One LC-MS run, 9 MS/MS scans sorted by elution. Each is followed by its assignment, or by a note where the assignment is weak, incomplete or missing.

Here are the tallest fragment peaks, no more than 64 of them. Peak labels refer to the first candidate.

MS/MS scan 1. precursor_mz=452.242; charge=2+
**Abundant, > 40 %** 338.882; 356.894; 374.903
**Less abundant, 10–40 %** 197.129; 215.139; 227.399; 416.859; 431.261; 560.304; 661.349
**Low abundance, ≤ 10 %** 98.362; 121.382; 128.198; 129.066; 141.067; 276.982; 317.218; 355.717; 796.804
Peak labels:
ion	m/z
y3	317.218
y4	431.261
y5	560.304
y6	661.349
a2	215.139
Proposed peptide: EITENGLK [95%]
PTMs: none | Elemental formula: C38H66N10O15 | Theoretical neutral mass: 902.4709 Da

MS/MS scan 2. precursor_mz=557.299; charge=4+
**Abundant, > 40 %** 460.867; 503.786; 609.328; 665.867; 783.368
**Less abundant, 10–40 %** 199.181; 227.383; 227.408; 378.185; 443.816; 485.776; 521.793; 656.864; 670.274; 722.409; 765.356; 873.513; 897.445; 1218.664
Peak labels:
ion	m/z
y10++	609.328
y11++	665.867
y12++	722.409
b7	670.274
b8	783.368
y11-H2O++	656.864
b8-H2O	765.356
b17-NH3++	897.445
Proposed peptide: GSEAHSTIILTDEDKNVLRK [60%]; something unlisted [40%]

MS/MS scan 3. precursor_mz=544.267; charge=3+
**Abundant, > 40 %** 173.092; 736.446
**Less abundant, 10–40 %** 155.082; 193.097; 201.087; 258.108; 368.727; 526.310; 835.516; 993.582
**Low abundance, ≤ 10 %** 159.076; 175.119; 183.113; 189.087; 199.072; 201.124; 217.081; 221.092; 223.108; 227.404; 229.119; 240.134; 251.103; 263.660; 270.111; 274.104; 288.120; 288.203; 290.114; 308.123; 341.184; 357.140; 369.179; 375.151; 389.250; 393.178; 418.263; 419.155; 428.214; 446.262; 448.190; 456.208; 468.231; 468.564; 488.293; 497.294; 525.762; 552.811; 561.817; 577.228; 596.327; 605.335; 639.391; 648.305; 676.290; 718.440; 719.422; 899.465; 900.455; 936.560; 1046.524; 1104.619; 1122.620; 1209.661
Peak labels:
ion	m/z
y4	446.262
y9	899.465
y10	1046.524
y14+++	468.231
b2	229.119
a2	201.124
y14+++ M+1	468.564
Proposed peptide: LDPGMAFGTGTHPTTK [60%]; something unlisted [40%]
Likely also present: AEGYSEGTVPLHTLR [z=3] - y1 175.119, b2 201.087, b3 258.108, y2 288.203, y3 389.250, y4 526.310, y5 639.391, y6 736.446, y7 835.516, y8 936.560, y9 993.582, y10 1122.620, y11 1209.661

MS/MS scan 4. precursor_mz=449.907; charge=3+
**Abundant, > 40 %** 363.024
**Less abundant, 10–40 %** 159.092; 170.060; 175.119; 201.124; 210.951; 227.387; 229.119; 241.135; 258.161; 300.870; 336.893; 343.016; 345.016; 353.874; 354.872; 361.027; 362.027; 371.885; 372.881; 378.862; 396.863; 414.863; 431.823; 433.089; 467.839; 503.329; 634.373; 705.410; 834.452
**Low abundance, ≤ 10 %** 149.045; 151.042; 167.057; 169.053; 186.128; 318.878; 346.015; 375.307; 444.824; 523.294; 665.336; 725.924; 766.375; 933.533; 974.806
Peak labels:
ion	m/z
y1	175.119
y4	503.329
y5	634.373
y6	705.410
y7	834.452
a2	258.161
imm(W)	159.092
Proposed peptide: WVEVEAMSIKR [98%]
PTMs: none | Elemental formula: C60H98N16O17S | Theoretical neutral mass: 1346.7017 Da

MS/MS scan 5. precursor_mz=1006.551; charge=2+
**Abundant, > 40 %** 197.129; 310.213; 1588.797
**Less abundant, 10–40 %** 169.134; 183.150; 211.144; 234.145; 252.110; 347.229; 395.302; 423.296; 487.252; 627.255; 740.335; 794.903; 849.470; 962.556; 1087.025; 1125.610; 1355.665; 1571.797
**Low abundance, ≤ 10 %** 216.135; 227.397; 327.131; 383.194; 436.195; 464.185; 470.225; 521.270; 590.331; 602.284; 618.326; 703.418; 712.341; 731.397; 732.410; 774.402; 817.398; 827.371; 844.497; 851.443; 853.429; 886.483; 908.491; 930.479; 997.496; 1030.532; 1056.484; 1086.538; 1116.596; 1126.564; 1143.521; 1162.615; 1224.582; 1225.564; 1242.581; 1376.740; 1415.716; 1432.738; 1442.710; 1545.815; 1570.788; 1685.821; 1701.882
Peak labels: no ion series assigned
Proposed peptide: none found

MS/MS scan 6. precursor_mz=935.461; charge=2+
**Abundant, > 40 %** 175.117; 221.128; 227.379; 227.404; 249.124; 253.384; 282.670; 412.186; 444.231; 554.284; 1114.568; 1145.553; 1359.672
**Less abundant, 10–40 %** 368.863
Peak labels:
ion	m/z
y1	175.117
y9	1145.553
y11	1359.672
b2	249.124
b3	412.186
a2	221.128
Proposed peptide: TFYVTINVNDYVEHR [90%]
PTMs: none | Elemental formula: C85H124N22O26 | Theoretical neutral mass: 1868.9057 Da

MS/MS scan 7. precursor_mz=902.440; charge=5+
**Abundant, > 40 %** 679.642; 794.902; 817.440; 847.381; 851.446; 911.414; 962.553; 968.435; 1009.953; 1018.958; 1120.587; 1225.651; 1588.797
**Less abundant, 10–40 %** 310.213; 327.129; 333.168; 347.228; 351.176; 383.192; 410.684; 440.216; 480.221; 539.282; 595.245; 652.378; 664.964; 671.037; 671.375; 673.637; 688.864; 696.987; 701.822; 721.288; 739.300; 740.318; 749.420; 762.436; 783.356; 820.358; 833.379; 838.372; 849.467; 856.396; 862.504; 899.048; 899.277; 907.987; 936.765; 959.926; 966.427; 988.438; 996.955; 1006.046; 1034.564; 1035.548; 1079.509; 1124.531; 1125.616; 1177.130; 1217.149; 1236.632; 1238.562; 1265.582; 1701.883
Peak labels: no ion series assigned
Proposed peptide: not identified

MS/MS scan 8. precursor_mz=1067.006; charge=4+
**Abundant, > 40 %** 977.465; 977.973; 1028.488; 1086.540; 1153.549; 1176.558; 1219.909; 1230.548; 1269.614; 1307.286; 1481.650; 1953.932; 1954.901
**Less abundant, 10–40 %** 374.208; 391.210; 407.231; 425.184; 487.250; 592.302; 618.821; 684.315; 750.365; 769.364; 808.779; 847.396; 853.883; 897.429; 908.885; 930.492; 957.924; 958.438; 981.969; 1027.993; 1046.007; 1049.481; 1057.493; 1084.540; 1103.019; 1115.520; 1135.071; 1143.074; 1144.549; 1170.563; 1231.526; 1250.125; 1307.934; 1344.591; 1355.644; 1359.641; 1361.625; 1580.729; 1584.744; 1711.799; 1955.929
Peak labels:
ion	m/z
y3	407.231
y5	592.302
y7	750.365
y8	897.429
y9	1028.488
y10	1115.520
y11	1230.548
y12++	684.315
y13	1481.650
y14	1580.729
y15++	847.396
y17	1953.932
y17++	977.465
y18++	1027.993
y19++	1084.540
y28++	1584.744
b18++	1049.481
internal-PYI	374.208
internal-YNF	425.184
y17++ M+1	977.973
Proposed peptide: AIYNFMLDEHGKEGYTEVITPYIVNHDSMFGTGQYPK [90%]
PTMs: none | Elemental formula: C194H282N46O59S2 | Theoretical neutral mass: 4263.9922 Da

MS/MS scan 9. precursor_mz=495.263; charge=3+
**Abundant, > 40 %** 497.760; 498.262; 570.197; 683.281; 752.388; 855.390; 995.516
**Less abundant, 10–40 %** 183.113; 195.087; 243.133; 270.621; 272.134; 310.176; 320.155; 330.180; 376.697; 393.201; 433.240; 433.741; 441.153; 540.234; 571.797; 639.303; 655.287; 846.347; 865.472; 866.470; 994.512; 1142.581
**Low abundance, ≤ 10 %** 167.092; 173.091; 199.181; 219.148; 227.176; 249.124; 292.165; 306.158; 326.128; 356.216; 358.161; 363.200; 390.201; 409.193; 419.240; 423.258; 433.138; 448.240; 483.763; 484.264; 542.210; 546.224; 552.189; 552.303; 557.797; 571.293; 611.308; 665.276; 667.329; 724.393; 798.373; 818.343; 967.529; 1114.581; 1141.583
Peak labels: no ion series assigned
Proposed peptide: unidentified

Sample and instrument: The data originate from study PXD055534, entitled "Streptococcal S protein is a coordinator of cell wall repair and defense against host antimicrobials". Species of origin: Streptococcus pneumoniae D39. The study examines how the conserved streptococcal S protein (Ess) coordinates cell wall repair and modification in Streptococcus pneumoniae. Proteins interacting with the S protein were identified by GFP-Trap pull-down of a GFP-Ess fusion strain compared with a strain expressing GFP alone as a negative control, followed by LC-MS/MS. Sample conditions: strain: D39; material: cell lysate; medium: C+Y medium; time: exponential phase (OD600 0.2); extract: GFP-Trap pull-down. Protein digestion was performed with trypsin. What were the spectra measured on? Orbitrap Exploris 480.